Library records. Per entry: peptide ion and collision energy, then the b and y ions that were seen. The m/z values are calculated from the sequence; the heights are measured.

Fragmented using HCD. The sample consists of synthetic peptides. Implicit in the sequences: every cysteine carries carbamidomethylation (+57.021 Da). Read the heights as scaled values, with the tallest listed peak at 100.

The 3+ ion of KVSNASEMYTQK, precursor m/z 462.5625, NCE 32
```text
147.113:30% (y1)
228.171:5% (b2)
250.645:3% (b5++)
270.145:12% (y4++)
275.171:32% (y2)
294.161:2% (b6++)
315.203:9% (b3)
376.219:84% (y3)
429.246:36% (b4)
500.283:58% (b5)
539.282:100% (y4)
587.315:15% (b6)
670.323:80% (y5)
716.357:43% (b7)
799.365:38% (y6)
847.398:9% (b8)
886.398:11% (y7)
```

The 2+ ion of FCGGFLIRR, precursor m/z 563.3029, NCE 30
```text
175.119:100% (y1)
308.106:56% (b2)
331.220:8% (y2)
352.732:2% (y5++)
365.128:2% (b3)
409.753:32% (y7++)
422.149:12% (b4)
444.304:9% (y3)
489.769:78% (y8++)
557.388:9% (y4)
569.218:4% (b5)
704.457:6% (y5)
761.478:2% (y6)
818.500:47% (y7)
951.487:51% (b8)
978.530:7% (y8)
```

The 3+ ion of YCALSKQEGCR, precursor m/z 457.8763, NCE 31
```text
175.119:33% (y1)
324.101:23% (b2)
335.150:2% (y2)
389.187:16% (y6++)
392.171:26% (y3)
395.138:8% (b3)
432.703:47% (y7++)
489.245:27% (y8++)
521.214:33% (y4)
524.764:100% (y9++)
604.779:76% (y10++)
649.272:48% (y5)
777.367:18% (y6)
864.399:37% (y7)
977.483:9% (y8)
```

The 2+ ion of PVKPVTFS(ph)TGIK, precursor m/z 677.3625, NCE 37
```text
147.113:42% (y1)
197.128:100% (b2)
260.197:9% (y2)
317.218:8% (y3)
325.223:28% (b3)
418.266:15% (y4)
579.302:11% (y10++)
628.836:17% (y11++)
1029.502:35% (y9)
```

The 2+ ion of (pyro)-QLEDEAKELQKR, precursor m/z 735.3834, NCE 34
```text
175.119:55% (y1)
225.123:26% (b2)
303.214:23% (y2)
354.166:27% (b3)
401.251:15% (y6++)
431.272:28% (y3)
436.769:30% (y7++)
469.193:46% (b4)
501.291:32% (y8++)
544.357:63% (y4)
558.804:34% (y9++)
598.235:20% (b5)
623.325:12% (y10++)
669.273:7% (b6)
673.399:100% (y5)
679.867:2% (y11++)
801.494:79% (y6)
872.531:67% (y7)
926.410:11% (b8)
1001.574:17% (y8)
1039.494:4% (b9)
1116.601:20% (y9)
1167.553:2% (b10)
1245.643:6% (y10)
1295.648:4% (b11)
```

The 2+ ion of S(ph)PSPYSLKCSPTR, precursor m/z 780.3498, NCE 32
```text
175.119:5% (y1)
265.058:10% (b2)
352.090:5% (b3)
373.219:5% (y3)
460.251:7% (y4)
474.750:5% (y8++)
556.282:7% (y9++)
604.808:100% (y10++)
620.282:20% (y5)
648.324:27% (y11++)
696.851:38% (y12++)
748.377:21% (y6)
861.461:13% (y7)
948.493:35% (y8)
1111.556:12% (y9)
1208.609:56% (y10)
1295.641:5% (y11)
```

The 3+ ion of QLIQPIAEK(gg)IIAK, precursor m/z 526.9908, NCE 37
```text
147.113:25% (y1)
218.150:39% (y2)
242.150:48% (b2)
331.234:25% (y3)
355.234:27% (b3)
408.253:1% (y6++)
443.771:4% (y7++)
444.318:24% (y4)
483.293:46% (b4)
500.313:2% (y8++)
548.840:25% (y9++)
580.345:12% (b5)
686.456:26% (y5)
693.429:2% (b6)
764.466:1% (b7)
815.499:27% (y6)
886.536:100% (y7)
893.509:1% (b8)
999.620:11% (y8)
1096.672:14% (y9)
```

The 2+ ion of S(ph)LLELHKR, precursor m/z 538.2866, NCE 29
```text
175.119:39% (y1)
281.090:11% (b2)
303.214:18% (y2)
341.703:8% (y5++)
394.174:12% (b3)
398.245:49% (y6++)
440.273:33% (y3)
454.787:19% (y7++)
553.357:46% (y4)
682.399:100% (y5)
795.484:37% (y6)
```

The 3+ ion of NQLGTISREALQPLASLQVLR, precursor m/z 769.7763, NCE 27
```text
175.119:3% (y1)
243.109:54% (b2)
288.203:2% (y2)
356.193:22% (b3)
387.271:2% (y3)
413.214:4% (b4)
498.814:45% (y9++)
500.265:4% (b9++)
514.262:2% (b5)
515.330:6% (y4)
535.783:11% (b10++)
562.843:2% (y10++)
592.325:9% (b11++)
627.346:1% (b6)
628.414:5% (y5)
656.354:17% (b12++)
704.881:4% (b13++)
715.446:18% (y6)
761.423:2% (b14++)
786.483:27% (y7)
796.941:3% (b15++)
797.475:3% (y14++)
840.991:10% (y15++)
897.533:8% (y16++)
899.567:7% (y8)
948.057:10% (y17++)
976.568:58% (y18++)
996.620:100% (y9)
999.522:2% (b9)
1033.110:49% (y19++)
1070.559:8% (b10)
1124.679:7% (y10)
1183.643:16% (b11)
1311.702:25% (b12)
```

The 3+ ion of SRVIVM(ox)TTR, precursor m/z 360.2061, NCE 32
```text
175.119:33% (y1)
244.140:38% (b2)
276.167:34% (y2)
343.209:57% (b3)
377.214:49% (y3)
456.293:100% (b4)
524.250:21% (y4)
555.361:33% (b5)
623.318:2% (y5)
```

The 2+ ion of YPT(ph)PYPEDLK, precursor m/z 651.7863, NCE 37
```text
147.113:51% (y1)
260.197:57% (y2)
261.123:29% (b2)
375.224:9% (y3)
431.221:7% (y7++)
442.137:28% (b3)
504.266:5% (y4)
570.255:5% (y9++)
601.319:100% (y5)
702.253:6% (b5)
764.383:19% (y6)
861.435:42% (y7)
```

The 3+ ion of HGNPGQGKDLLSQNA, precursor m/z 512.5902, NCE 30
```text
195.088:23% (b2)
204.098:52% (y2)
232.106:16% (b5++)
309.131:95% (b3)
419.188:5% (y4)
446.207:34% (b9++)
463.205:32% (b5)
502.749:100% (b10++)
532.273:6% (y5)
559.291:43% (b11++)
591.263:47% (b6)
602.807:18% (b12++)
648.285:15% (b7)
666.836:27% (b13++)
671.341:5% (y13++)
776.380:10% (b8)
891.407:10% (b9)
1004.491:6% (b10)
```

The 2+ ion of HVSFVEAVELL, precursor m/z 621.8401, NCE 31
```text
132.102:17% (y1)
237.135:10% (b2)
245.186:44% (y2)
324.167:2% (b3)
350.177:11% (b6++)
374.229:5% (y3)
385.695:62% (b7++)
435.229:28% (b8++)
471.235:6% (b4)
499.751:5% (b9++)
570.303:18% (b5)
699.346:36% (b6)
770.383:100% (b7)
869.452:50% (b8)
998.494:98% (b9)
1111.578:7% (b10)
```

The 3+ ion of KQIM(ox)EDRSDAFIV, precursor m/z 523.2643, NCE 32
```text
118.086:38% (y1)
231.170:10% (y2)
257.161:2% (b2)
370.245:2% (b3)
560.259:21% (b9++)
595.777:63% (b10++)
646.323:2% (b5)
656.316:7% (y11++)
669.311:100% (b11++)
725.853:11% (b12++)
1190.547:4% (b10)
1337.615:6% (b11)
```